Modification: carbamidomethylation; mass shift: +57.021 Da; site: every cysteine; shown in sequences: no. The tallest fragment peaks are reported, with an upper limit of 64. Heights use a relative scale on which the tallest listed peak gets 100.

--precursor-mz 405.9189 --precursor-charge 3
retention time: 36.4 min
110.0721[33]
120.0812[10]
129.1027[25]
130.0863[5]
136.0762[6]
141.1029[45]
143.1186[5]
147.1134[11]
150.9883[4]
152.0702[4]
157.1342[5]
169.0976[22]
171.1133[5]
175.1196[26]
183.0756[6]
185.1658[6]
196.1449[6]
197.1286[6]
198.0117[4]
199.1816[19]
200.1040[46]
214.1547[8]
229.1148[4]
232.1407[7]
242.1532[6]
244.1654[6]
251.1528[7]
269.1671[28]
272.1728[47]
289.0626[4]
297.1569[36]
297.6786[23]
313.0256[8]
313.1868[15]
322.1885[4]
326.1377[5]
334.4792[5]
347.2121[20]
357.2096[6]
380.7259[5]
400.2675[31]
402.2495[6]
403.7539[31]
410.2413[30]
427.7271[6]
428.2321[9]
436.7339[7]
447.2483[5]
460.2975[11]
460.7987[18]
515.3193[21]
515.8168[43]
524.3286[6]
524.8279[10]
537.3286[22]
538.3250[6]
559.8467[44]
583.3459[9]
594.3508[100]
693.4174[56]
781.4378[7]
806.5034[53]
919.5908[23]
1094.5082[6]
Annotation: y1 at 175.1196, y2 at 272.1728, y3 at 400.2675, y4 at 537.3286, y4²⁺ at 269.1671, y5 at 594.3508, y5²⁺ at 297.6786, y6 at 693.4174, y6²⁺ at 347.2121, y7 at 806.5034, y7²⁺ at 403.7539, y8 at 919.5908, y8²⁺ at 460.2975, y9²⁺ at 524.3286, y10²⁺ at 559.8467, b2 at 169.0976, b3 at 297.1569, b4 at 410.2413, y9-NH3²⁺ at 515.8168, a2 at 141.1029, int(AQ) at 200.1040, int(QI-CO) at 214.1547, int(QI) at 242.1532, int(AQI) at 313.1868, imm(H) at 110.0721
Leading candidate: PAQILVGHKPR (almost certain, 99%)
Formula: C55H94N18O13
Precursor error: +8.3 ppm
Matched intensity: 73%
Backbone bonds with an ion: 10 of 10
Organism: Homo sapiens
Residues whose order the peaks leave open: none

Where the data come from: Biological source: Homo sapiens. Peptides were fragmented with HCD.